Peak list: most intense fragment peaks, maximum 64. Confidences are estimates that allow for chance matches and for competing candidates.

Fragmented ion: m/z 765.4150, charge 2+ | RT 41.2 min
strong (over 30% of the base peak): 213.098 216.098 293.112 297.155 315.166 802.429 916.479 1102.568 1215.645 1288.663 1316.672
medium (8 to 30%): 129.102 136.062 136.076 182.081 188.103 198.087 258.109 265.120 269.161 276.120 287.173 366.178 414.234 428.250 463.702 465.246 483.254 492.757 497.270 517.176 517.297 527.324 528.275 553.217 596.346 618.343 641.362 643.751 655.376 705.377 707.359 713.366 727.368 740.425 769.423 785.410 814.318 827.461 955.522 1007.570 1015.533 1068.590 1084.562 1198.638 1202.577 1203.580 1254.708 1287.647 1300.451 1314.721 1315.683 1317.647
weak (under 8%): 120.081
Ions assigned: y2 +QE (276.120) | y4 +KL (517.297) | y5 +T (618.343) | y6 +S (705.377) | y7 +P (802.429) | y8 +N (916.479) | y9 +V (1015.533) | y10 +S (1102.568) | y11 +I (1215.645) | y12 +V (1314.721) | b2 +NT (216.098) | b3 +V (315.166) | b4 +I (428.250) | b12 (1254.708) | y2-H2O (258.109) | y7-NH3 (785.410) | y10-H2O (1084.562) | y11-NH3 (1198.638) | b2-H2O (198.087) | b3-H2O (297.155) | b5-H2O (497.270) | b6-H2O (596.346) | a2 (188.103) | a3 (287.173) | internal ISVN (414.234) | internal PSTKLQ (655.376)
Possible peptides:
  NTVISVNPSTKLQE (prob. 99%)
PTMs: none | Theoretical neutral mass: 1528.8097 Da | Backbone bonds with an ion: 10 of 13 | Organism: Homo sapiens

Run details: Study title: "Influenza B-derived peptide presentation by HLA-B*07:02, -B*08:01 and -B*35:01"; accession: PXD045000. Origin (species): Homo sapiens. Sample details: strain: C1R.B*35:01; material: B-lymphoblastoid cells; genotype: transfected with HLA-B*35:01; treatment: uninfected; extract: HLA class I peptides immunopurified with W6/32 antibody; fraction: pool 5. Data were acquired on peptides that had not been treated with a protease. Mass spectrometer used: Q Exactive.